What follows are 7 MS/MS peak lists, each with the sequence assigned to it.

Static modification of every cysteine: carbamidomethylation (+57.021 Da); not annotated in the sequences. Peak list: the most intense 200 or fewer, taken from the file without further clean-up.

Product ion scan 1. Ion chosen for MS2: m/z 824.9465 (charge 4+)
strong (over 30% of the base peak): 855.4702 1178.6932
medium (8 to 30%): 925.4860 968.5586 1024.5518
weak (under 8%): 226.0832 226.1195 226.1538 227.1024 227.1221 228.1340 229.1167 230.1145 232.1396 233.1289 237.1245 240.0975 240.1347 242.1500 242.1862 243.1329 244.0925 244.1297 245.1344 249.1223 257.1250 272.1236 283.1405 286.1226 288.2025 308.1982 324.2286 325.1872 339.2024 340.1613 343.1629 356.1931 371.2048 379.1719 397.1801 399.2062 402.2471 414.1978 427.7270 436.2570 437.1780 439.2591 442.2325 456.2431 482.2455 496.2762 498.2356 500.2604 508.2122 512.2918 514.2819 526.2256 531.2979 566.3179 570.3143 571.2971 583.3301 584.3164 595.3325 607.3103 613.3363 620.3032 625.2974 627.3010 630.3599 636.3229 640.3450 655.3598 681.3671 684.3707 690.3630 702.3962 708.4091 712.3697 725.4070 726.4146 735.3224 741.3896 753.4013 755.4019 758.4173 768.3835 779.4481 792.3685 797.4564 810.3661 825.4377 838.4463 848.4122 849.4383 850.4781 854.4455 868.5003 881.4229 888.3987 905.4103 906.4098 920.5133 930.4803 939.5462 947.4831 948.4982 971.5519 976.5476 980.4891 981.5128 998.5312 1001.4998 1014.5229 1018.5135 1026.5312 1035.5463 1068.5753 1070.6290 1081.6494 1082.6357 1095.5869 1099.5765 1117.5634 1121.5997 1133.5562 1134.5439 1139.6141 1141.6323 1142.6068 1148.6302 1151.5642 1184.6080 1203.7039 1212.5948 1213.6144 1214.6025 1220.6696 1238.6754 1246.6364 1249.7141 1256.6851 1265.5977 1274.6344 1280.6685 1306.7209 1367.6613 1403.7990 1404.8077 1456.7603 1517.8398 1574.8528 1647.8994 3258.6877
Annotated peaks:
* 288.2025 = y2 +LR
* 402.2471 = y3 +N
* 531.2979 = y4 +E
* 630.3599 = y5 +V
* 758.4173 = y6 +Q
* 855.4702 = y7 +P
* 968.5586 = y8 +L
* 1081.6494 = y9 +L
* 1178.6932 = y10 +P
* 1249.7141 = y11 +A
* 1403.7990 = y13 +PG
* 702.3962 = y13 2+
* 1517.8398 = y15 +GG
* 1574.8528 = y16 +G
* 500.2604 = b5
* 613.3363 = b6 +L
* 726.4146 = b7 +L
* 797.4564 = b8 +A
* 868.5003 = b9 +A
* 939.5462 = b10 +A
* 1068.5753 = b11 +E
* 1139.6141 = b12 +A
* 1238.6754 = b13 +V
* 741.3896 = y6-NH3
* 371.2048 = y6-NH3 2+
* 838.4463 = y7-NH3
* 482.2455 = b5-H2O
* 595.3325 = b6-H2O
* 708.4091 = b7-H2O
* 779.4481 = b8-H2O
* 850.4781 = b9-H2O
* 1121.5997 = b12-H2O
* 1220.6696 = b13-H2O
* 226.0832 = int(EN-H2O)
* 226.1195 = int(PQ)
* 228.1340 = int(QV)
* 229.1167 = int(VE)
* 242.1500 = int(AVA)
* 244.0925 = int(EN)
* 245.1344 = int(ML)
* 257.1250 = int(AGQ)
* 272.1236 = int(AAE)
* 283.1405 = int(GPGA)
* 286.1226 = int(PGM)
* 324.2286 = int(PLL)
* 325.1872 = int(PQV)
* 339.2024 = int(LPQ)
* 343.1629 = int(VEN)
* 356.1931 = int(VAGQ)
* 399.2062 = int(PGML)
* 414.1978 = int(GQVE)
* 436.2570 = int(PGAPL)
* 456.2431 = int(VENL)
* 512.2918 = int(PGMLL)
* 583.3301 = int(PGMLLA)
* 227.1221 = int(PQ) 13C
* 1404.8077 = y13 13C
Peptide call: LTPGMLLAAAEAVAGQVEGGGPGAPLLPQVENLR
Posterior probability: 99%

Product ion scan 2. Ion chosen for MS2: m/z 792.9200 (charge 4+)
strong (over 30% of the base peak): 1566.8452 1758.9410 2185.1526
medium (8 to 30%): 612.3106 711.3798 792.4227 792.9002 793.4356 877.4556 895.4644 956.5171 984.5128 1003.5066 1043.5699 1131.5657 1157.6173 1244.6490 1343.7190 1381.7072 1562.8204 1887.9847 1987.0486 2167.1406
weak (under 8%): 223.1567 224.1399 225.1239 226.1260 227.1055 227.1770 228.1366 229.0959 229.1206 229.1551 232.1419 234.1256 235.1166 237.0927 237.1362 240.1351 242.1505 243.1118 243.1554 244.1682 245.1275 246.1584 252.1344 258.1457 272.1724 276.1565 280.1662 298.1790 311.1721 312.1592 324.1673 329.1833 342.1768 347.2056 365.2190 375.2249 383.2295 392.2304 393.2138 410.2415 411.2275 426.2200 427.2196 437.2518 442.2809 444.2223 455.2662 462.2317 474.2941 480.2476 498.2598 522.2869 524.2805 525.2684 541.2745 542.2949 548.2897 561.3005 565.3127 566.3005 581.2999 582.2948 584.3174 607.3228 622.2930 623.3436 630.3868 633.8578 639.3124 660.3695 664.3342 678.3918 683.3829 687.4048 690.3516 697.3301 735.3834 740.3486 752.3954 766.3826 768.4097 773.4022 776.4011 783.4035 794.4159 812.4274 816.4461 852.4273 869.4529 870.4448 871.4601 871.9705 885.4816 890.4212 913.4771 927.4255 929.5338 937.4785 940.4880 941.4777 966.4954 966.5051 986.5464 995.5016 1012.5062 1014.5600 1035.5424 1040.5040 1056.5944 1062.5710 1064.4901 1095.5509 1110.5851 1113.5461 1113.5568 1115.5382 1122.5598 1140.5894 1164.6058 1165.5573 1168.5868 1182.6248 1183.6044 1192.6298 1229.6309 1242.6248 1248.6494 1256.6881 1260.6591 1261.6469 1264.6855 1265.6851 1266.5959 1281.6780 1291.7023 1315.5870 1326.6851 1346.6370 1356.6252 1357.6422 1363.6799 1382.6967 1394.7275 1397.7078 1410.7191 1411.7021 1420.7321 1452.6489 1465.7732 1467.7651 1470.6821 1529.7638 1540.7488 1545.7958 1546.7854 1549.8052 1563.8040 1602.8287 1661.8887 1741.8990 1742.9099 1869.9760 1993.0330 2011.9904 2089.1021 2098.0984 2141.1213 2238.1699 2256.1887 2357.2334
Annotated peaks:
* 246.1584 = y2 +AR
* 442.2809 = y4 +PV
* 1394.7275 = y12
* 1465.7732 = y13 +A
* 1562.8204 = y14 +P
* 1661.8887 = y15 +V
* 1758.9410 = y16 +P
* 1887.9847 = y17 +E
* 1987.0486 = y18 +V
* 2185.1526 = y20 +PT
* 2256.1887 = y21 +A
* 2357.2334 = y22 +T
* 444.2223 = b4
* 541.2745 = b5 +P
* 612.3106 = b6 +A
* 711.3798 = b7 +V
* 812.4274 = b8 +T
* 913.4771 = b9 +T
* 984.5128 = b10 +A
* 1281.6780 = b13 +PTV
* 1410.7191 = b14 +E
* 375.2249 = y7-NH3 2+
* 1545.7958 = y14-NH3
* 773.4022 = y14-NH3 2+
* 871.4601 = y16-NH3 2+
* 1869.9760 = y17-H2O
* 1035.5424 = y19-H2O 2+
* 2167.1406 = y20-H2O
* 2238.1699 = y21-H2O
* 895.4644 = b9-H2O
* 966.5051 = b10-H2O
* 1164.6058 = b12-H2O
* 584.3174 = a6
* 683.3829 = a7
* 885.4816 = a9
* 956.5171 = a10
* 229.1206 = int(VE)
* 280.1662 = int(PTV-H2O)
* 298.1790 = int(PTV)
* 365.2190 = int(PVPA)
* 427.2196 = int(PTVE)
* 623.3436 = int(PTVEPV)
Peptide call: RAESPAVTTAPTVEPVPAEWQQGPARPVAR
Posterior probability: 90%

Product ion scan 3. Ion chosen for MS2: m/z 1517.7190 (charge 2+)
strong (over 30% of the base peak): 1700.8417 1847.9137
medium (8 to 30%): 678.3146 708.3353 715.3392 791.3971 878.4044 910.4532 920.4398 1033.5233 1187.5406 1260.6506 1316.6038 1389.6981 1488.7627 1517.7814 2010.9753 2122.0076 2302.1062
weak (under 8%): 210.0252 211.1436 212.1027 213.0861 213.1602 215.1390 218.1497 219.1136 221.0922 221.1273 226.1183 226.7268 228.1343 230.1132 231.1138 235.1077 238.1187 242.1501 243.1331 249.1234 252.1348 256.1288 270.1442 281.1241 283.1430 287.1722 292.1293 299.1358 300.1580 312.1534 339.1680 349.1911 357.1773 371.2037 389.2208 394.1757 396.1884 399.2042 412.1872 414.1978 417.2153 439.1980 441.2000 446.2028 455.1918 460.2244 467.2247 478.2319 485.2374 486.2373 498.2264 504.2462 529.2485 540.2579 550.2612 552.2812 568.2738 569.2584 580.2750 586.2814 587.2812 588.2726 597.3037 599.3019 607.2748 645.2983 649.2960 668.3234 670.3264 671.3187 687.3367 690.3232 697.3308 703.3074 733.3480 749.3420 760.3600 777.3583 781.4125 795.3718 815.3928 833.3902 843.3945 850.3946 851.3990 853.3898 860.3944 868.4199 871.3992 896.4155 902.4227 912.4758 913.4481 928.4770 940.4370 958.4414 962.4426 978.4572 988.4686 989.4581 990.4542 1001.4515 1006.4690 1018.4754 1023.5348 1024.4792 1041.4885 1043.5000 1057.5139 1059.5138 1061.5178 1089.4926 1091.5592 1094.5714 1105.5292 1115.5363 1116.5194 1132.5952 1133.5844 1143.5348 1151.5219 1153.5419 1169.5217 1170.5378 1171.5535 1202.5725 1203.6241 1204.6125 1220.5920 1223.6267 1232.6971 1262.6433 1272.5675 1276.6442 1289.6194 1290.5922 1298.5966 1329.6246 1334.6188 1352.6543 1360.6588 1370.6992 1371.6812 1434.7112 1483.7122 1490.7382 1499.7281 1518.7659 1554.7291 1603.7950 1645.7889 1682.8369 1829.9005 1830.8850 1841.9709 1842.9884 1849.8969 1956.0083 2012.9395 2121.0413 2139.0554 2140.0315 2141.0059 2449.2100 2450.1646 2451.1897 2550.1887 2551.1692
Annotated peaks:
* 218.1497 = y2 +AK
* 349.1911 = y3 +M
* 478.2319 = y4 +E
* 607.2748 = y5 +E
* 678.3146 = y6 +A
* 791.3971 = y7 +I
* 920.4398 = y8 +E
* 1033.5233 = y9 +L
* 1132.5952 = y10 +V
* 1203.6241 = y11 +A
* 1260.6506 = y12 +G
* 1389.6981 = y13 +E
* 1488.7627 = y14 +V
* 1603.7950 = y15 +D
* 1700.8417 = y16 +P
* 1847.9137 = y17 +F
* 2010.9753 = y18 +Y
* 2139.0554 = y19 +Q
* 2302.1062 = y20 +Y
* 2550.1887 = y22 +TF
* 230.1132 = b3 +AGT
* 414.1978 = b5 +SP
* 485.2374 = b6 +A
* 586.2814 = b7 +T
* 733.3480 = b8 +F
* 896.4155 = b9 +Y
* 1024.4792 = b10 +Q
* 1187.5406 = b11 +Y
* 1334.6188 = b12 +F
* 460.2244 = y4-H2O
* 902.4227 = y8-H2O
* 1371.6812 = y13-H2O
* 1682.8369 = y16-H2O
* 1829.9005 = y17-H2O
* 1830.8850 = y17-NH3
* 2121.0413 = y19-H2O
* 2122.0076 = y19-NH3
* 1061.5178 = y19-NH3 2+
* 212.1027 = b3-H2O
* 299.1358 = b4-H2O
* 396.1884 = b5-H2O
* 467.2247 = b6-H2O
* 568.2738 = b7-H2O
* 715.3392 = b8-H2O
* 878.4044 = b9-H2O
* 1006.4690 = b10-H2O
* 1169.5217 = b11-H2O
* 1316.6038 = b12-H2O
* 868.4199 = a9
* 213.0861 = int(PD)
* 213.1602 = int(VL)
* 215.1390 = int(LE-CO)
* 221.1273 = int(TF-CO)
* 228.1343 = int(GAV)
* 231.1138 = int(TF-H2O)
* 238.1187 = int(SPA-H2O)
* 243.1331 = int(LE)
* 249.1234 = int(TF)
* 252.1348 = int(PAT-H2O)
* 256.1288 = int(SPA)
* 270.1442 = int(PAT)
* 292.1293 = int(YQ)
* 312.1534 = int(PDV)
* 357.1773 = int(TSPA)
* 394.1757 = int(TFY-H2O)
* 412.1872 = int(TFY)
* 417.2153 = int(PATF)
* 439.1980 = int(FYQ)
* 441.2000 = int(PDVE)
* 455.1918 = int(YQY)
* 569.2584 = int(PDVEGA)
* 580.2750 = int(PATFY)
* 708.3353 = int(PATFYQ)
Peptide call: AGTSPATFYQYFPDVEGAVLEIAEEMAK
Posterior probability: 99%

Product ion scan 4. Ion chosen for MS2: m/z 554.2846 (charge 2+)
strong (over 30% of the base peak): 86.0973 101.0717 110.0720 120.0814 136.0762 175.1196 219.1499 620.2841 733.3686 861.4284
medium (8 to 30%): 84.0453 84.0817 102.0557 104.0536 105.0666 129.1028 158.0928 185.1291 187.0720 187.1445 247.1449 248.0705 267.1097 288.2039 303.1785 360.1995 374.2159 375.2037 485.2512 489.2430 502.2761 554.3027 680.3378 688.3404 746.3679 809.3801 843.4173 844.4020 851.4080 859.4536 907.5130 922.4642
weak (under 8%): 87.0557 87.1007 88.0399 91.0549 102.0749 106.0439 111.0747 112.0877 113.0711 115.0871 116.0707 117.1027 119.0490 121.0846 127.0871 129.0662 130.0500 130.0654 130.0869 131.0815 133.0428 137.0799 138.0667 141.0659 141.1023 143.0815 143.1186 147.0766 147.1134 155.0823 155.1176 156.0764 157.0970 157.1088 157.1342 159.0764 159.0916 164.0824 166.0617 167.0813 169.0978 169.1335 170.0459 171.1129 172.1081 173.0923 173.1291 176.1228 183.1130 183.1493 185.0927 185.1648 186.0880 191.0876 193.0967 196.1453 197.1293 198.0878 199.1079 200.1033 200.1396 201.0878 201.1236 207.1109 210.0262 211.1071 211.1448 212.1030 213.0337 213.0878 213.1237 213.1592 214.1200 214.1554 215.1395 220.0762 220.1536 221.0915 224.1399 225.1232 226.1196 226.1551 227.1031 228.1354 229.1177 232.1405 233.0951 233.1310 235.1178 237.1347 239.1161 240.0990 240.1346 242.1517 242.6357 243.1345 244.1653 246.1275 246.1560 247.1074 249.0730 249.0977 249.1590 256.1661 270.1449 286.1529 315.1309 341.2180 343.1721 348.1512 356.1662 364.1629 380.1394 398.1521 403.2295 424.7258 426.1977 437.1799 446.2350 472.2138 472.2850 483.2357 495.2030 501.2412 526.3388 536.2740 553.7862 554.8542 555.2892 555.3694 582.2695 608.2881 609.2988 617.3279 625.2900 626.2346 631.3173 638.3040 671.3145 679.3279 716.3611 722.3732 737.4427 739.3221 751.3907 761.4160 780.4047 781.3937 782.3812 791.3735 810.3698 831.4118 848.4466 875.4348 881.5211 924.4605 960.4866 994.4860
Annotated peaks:
* 175.1196 = y1 +R
* 303.1785 = y2 +Q
* 360.1995 = y3 +G
* 489.2430 = y4 +E
* 620.2841 = y5 +M
* 733.3686 = y6 +L
* 861.4284 = y7 +Q
* 247.1449 = b2 +FV
* 375.2037 = b3 +Q
* 157.1088 = y1-H2O
* 158.0928 = y1-NH3
* 286.1529 = y2-NH3
* 343.1721 = y3-NH3
* 472.2138 = y4-NH3
* 843.4173 = y7-H2O
* 844.4020 = y7-NH3
* 219.1499 = a2
* 159.0764 = int(EG-CO)
* 186.0880 = int(GQ)
* 187.0720 = int(EG)
* 200.1396 = int(VQ-CO)
* 214.1554 = int(QL-CO)
* 228.1354 = int(VQ)
* 242.1517 = int(QL)
* 315.1309 = int(EGQ)
* 341.2180 = int(VQL)
* 84.0453 = imm. E-H2O
* 86.0973 = imm. L/I
* 101.0717 = imm. Q
* 102.0557 = imm. E
* 104.0536 = imm. M
* 112.0877 = imm. R-NH3
* 120.0814 = imm. F
* 87.1007 = imm. L/I 13C
* 102.0749 = imm. Q 13C
* 121.0846 = imm. F 13C
* 176.1228 = y1 13C
* 220.1536 = a2 13C
Peptide call: FVQLMEGQR
Posterior probability: 99%

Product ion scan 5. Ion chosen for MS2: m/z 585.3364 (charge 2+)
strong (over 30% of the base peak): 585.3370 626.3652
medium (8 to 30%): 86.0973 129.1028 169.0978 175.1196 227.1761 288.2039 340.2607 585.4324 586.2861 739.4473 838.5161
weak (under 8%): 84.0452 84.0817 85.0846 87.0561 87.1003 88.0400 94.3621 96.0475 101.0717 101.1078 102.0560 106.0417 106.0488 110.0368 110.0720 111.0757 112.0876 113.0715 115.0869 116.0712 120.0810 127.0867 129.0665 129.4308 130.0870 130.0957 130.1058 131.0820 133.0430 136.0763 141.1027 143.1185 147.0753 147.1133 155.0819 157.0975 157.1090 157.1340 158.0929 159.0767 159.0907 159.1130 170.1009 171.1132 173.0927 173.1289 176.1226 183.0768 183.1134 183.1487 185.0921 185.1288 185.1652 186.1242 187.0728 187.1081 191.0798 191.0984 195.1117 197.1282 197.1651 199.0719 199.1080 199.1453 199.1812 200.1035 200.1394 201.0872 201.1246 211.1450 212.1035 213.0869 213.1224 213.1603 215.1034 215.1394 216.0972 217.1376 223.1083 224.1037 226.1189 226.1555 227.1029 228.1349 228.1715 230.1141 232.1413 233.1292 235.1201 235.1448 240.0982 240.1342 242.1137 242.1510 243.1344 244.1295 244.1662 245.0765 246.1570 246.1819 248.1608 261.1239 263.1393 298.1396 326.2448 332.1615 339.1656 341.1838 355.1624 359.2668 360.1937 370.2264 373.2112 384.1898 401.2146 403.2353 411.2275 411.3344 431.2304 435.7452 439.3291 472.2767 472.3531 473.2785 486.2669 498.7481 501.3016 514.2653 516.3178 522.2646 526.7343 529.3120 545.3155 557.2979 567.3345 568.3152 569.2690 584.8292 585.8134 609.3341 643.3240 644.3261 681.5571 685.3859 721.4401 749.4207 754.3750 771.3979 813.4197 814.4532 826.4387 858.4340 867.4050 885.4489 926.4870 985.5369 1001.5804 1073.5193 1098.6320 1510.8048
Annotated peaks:
* 175.1196 = y1 +R
* 401.2146 = y3 +PE
* 529.3120 = y4 +K
* 626.3652 = y5 +P
* 739.4473 = y6 +L
* 370.2264 = y6 2+
* 838.5161 = y7 +V
* 1001.5804 = y8 +Y
* 1098.6320 = y9 +P
* 169.0978 = b2 +AP
* 332.1615 = b3 +Y
* 431.2304 = b4 +V
* 157.1090 = y1-H2O
* 158.0929 = y1-NH3
* 384.1898 = y3-NH3
* 609.3341 = y5-NH3
* 721.4401 = y6-H2O
* 141.1027 = a2
* 403.2353 = a4
* 585.3370 = p 2+
* 183.1487 = int(LP-CO)
* 185.1652 = int(VL-CO)
* 199.1080 = int(PE-CO)
* 211.1450 = int(LP)
* 213.1603 = int(VL)
* 226.1555 = int(PK)
* 227.1029 = int(PE)
* 233.1292 = int(PY-CO)
* 235.1448 = int(YV-CO)
* 261.1239 = int(PY)
* 263.1393 = int(YV)
* 360.1937 = int(PYV)
* 473.2785 = int(PYVL)
* 84.0452 = imm. E-H2O
* 84.0817 = imm. K-NH3
* 86.0973 = imm. L/I
* 101.1078 = imm. K
* 102.0560 = imm. E
* 112.0876 = imm. R-NH3
* 136.0763 = imm. Y
* 85.0846 = imm. K-NH3 13C
* 87.1003 = imm. L/I 13C
* 170.1009 = b2 13C
* 176.1226 = y1 13C
Peptide call: APYVLPKPER
Posterior probability: 99%

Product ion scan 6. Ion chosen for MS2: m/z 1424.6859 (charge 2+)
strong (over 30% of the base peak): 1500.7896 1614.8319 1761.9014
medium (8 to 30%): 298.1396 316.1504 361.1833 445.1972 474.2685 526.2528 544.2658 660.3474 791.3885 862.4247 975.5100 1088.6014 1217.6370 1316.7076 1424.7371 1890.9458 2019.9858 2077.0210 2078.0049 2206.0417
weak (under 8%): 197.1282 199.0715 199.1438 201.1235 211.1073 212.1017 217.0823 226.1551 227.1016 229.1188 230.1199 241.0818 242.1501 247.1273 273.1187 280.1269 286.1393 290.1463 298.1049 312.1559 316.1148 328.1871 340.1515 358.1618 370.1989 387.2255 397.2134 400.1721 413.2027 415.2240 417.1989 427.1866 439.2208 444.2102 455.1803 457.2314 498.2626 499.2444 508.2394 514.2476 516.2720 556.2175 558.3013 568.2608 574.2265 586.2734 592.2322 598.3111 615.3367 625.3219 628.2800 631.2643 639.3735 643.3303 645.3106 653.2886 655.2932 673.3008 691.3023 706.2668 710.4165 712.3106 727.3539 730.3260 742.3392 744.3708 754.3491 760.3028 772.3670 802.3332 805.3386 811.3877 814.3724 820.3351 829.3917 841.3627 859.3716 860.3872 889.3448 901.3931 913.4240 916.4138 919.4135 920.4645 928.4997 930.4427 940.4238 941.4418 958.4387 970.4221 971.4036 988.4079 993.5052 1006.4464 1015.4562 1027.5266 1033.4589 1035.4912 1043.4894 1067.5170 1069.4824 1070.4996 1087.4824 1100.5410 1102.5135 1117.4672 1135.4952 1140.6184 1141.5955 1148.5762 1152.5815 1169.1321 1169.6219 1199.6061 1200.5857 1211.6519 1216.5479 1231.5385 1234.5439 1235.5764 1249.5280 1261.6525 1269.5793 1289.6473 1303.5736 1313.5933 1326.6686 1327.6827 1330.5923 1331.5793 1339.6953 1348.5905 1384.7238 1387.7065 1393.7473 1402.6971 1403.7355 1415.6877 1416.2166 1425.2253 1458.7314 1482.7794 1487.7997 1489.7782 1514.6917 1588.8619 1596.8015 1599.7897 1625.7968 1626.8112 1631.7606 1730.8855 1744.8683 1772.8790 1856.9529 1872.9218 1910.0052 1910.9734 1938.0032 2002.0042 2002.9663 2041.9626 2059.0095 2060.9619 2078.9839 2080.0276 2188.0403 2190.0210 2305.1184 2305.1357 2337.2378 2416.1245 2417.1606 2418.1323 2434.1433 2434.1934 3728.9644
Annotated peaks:
* 290.1463 = y2 +DR
* 361.1833 = y3 +A
* 474.2685 = y4 +L
* 660.3474 = y5 +W
* 791.3885 = y6 +M
* 862.4247 = y7 +A
* 975.5100 = y8 +L
* 1088.6014 = y9 +L
* 1217.6370 = y10 +E
* 1316.7076 = y11 +V
* 1403.7355 = y12 +S
* 1500.7896 = y13 +P
* 1614.8319 = y14 +N
* 1761.9014 = y15 +F
* 1890.9458 = y16 +E
* 2019.9858 = y17 +E
* 2077.0210 = y18 +G
* 2206.0417 = y19 +E
* 2305.1184 = y20 +V
* 2434.1433 = y21 +E
* 316.1504 = b3 +VSE
* 415.2240 = b4 +V
* 544.2658 = b5 +E
* 643.3303 = b6 +V
* 772.3670 = b7 +E
* 829.3917 = b8 +G
* 958.4387 = b9 +E
* 1087.4824 = b10 +E
* 1234.5439 = b11 +F
* 1348.5905 = b12 +N
* 273.1187 = y2-NH3
* 1482.7794 = y13-H2O
* 1744.8683 = y15-NH3
* 1872.9218 = y16-H2O
* 2002.9663 = y17-NH3
* 2059.0095 = y18-H2O
* 2188.0403 = y19-H2O
* 298.1396 = b3-H2O
* 526.2528 = b5-H2O
* 625.3219 = b6-H2O
* 811.3877 = b8-H2O
* 940.4238 = b9-H2O
* 1216.5479 = b11-H2O
* 1330.5923 = b12-H2O
* 387.2255 = a4
* 615.3367 = a6
* 930.4427 = a9
* 1415.6877 = p-H2O 2+
* 199.0715 = int(SE-H2O)
* 201.1235 = int(EV-CO)
* 211.1073 = int(EV-H2O)
* 212.1017 = int(NP)
* 217.0823 = int(SE)
* 229.1188 = int(EV)
* 286.1393 = int(VEG)
* 298.1049 = int(EGE-H2O)
* 316.1148 = int(EGE)
* 328.1871 = int(VEV)
* 340.1515 = int(EVE-H2O)
* 358.1618 = int(EVE)
* 413.2027 = int(PSVE)
* 457.2314 = int(EVEV)
* 639.3735 = int(PSVELL)
* 230.1199 = int(EV) 13C
Peptide call: VSEVEVEGEEFNPSVELLAMWLADR
Posterior probability: 98%

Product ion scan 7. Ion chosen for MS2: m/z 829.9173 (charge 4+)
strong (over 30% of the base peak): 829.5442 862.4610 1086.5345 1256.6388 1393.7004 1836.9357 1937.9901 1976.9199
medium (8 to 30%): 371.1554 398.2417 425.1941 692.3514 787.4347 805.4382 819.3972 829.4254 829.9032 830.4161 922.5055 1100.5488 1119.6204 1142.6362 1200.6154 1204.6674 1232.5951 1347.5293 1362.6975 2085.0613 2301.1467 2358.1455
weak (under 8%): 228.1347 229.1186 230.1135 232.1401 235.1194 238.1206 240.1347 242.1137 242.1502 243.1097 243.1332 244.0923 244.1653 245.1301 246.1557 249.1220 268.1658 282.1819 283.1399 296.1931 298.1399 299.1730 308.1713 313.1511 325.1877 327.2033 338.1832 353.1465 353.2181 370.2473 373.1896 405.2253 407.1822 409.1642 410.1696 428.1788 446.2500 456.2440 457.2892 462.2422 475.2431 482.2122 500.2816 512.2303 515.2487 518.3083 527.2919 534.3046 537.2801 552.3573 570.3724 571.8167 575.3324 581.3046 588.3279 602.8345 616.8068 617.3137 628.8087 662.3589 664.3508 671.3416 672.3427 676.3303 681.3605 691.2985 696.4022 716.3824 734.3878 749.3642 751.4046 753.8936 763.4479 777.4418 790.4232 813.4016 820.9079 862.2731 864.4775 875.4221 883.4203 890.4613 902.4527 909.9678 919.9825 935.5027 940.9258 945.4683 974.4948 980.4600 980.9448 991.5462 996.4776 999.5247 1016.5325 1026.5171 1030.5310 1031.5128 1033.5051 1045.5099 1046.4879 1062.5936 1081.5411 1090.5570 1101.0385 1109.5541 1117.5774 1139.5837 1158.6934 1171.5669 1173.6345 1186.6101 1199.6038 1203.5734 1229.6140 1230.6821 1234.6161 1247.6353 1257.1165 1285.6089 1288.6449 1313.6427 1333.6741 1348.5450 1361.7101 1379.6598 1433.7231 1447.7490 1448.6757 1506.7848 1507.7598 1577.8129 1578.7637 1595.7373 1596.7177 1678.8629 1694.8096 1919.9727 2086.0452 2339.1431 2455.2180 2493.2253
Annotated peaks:
* 338.1832 = y2 +YR
* 475.2431 = y3 +H
* 238.1206 = y3 2+
* 588.3279 = y4 +I
* 716.3824 = y5 +Q
* 902.4527 = y7 +GE
* 1086.5345 = y9 +PS
* 1199.6038 = y10 +L
* 1256.6388 = y11 +G
* 1393.7004 = y12 +H
* 1506.7848 = y13 +L
* 753.8936 = y13 2+
* 1577.8129 = y14 +A
* 1678.8629 = y15 +T
* 890.4613 = y16 2+ +T
* 1836.9357 = y17 +G
* 1937.9901 = y18 +T
* 2085.0613 = y19 +F
* 1100.5488 = y20 2+ +D
* 2301.1467 = y21 +T
* 2358.1455 = y22 +G
* 2455.2180 = y23 +P
* 425.1941 = b3 +TWH
* 482.2122 = b4 +G
* 692.3514 = b6 +PL
* 805.4382 = b7 +L
* 862.4610 = b8 +G
* 1016.5325 = b10 +PG
* 1117.5774 = b11 +T
* 1232.5951 = b12 +D
* 616.8068 = b12 2+
* 1379.6598 = b13 +F
* 909.9678 = y17-H2O 2+
* 1919.9727 = y18-H2O
* 407.1822 = b3-H2O
* 787.4347 = b7-H2O
* 777.4418 = a7
* 242.1137 = int(PSG)
* 242.1502 = int(QI)
* 249.1220 = int(FT)
* 268.1658 = int(GPL)
* 308.1713 = int(LHG)
* 313.1511 = int(GPGT)
* 325.1877 = int(LGPG)
* 371.1554 = int(PGTD)
* 405.2253 = int(HGPL)
* 617.3137 = b12 2+ 13C
* 1200.6154 = y10 13C
Peptide call: TWHGPLLGPGTDFTGTTALHGLPSGEQIHYR
Posterior probability: 99%

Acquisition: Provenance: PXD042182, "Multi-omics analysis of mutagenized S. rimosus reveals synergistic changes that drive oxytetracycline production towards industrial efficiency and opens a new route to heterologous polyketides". This sample is of Streptomyces rimosus subsp. rimosus origin. The digest was prepared with trypsin. Spectrometer: Q Exactive HF. Note that fragments of known charge are reported as if singly charged.